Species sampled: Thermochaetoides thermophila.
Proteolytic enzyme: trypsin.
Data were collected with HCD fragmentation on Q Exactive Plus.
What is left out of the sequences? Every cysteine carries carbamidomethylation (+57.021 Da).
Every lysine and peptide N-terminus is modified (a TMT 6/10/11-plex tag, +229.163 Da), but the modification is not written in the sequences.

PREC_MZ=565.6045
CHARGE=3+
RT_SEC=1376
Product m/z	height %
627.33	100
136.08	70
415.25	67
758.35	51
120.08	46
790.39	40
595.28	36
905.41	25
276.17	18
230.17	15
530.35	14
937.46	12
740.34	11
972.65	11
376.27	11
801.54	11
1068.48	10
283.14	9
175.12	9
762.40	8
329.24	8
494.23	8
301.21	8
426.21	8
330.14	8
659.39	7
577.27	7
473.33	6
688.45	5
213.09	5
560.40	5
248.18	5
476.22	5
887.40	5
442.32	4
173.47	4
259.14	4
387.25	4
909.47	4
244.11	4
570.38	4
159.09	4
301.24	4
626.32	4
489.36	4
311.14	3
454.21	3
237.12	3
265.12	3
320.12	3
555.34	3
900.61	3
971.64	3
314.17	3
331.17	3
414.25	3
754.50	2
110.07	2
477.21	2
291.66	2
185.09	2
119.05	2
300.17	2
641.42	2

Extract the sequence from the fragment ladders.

The precursor has m/z 565.6045 and charge 3+, which gives a neutral mass of 1693.792 Da.

y series, C-terminal end first, starting from the mass of water plus a proton (19.018):
y1 175.12: +156.10 = R
y2 276.17: +101.05 = T
y(n) 494.23: +218.06 = a gap, perhaps A + M(+15.99), or M + S
y(n) 595.28: +101.05 = T
y(n) 758.35: +163.07 = Y
y(n) 905.41: +147.06 = F
y(n) 1068.48: +163.07 = Y
From the end of the y ladder to the whole peptide (MH+): 626.32 = an unread stretch

b series, read from the N-terminus, beginning at a proton (1.007):
b1 301.21: +300.20 = A with the terminal +229.16
b2 415.25: +114.04 = N
b4 627.33: +212.08 = a gap, perhaps D + P
b5 790.39: +163.06 = Y
b6 937.46: +147.07 = F

Partial sequence: AN<212.08>YFYT<218.06>TR.

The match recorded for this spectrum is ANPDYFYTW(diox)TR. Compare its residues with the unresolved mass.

212.08 = PD (calculated 212.080)
218.06 = W(diox) (calculated 218.069)
Its calculated mass is 1693.794 Da, and the precursor gives 1693.792.

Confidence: 0.90
Peak identities:
120.08  imm. F
136.08  imm. Y
159.09  imm. W
175.12  y1
185.09  PD-CO internal
213.09  PD internal
230.17  cleaved tag
237.12  YT-CO internal
259.14  y2-NH3
265.12  YT internal
276.17  y2
283.14  YF-CO internal
301.21  b1
311.14  YF internal
320.12  TW(diox) internal
387.25  a2
415.25  b2
476.22  y3-H2O
477.21  y3-NH3
494.23  y3
577.27  y4-H2O
595.28  y4
627.33  b4
740.34  y5-H2O
758.35  y5
762.40  a5
790.39  b5
887.40  y6-H2O
905.41  y6
909.47  a6
937.46  b6
1068.48  y7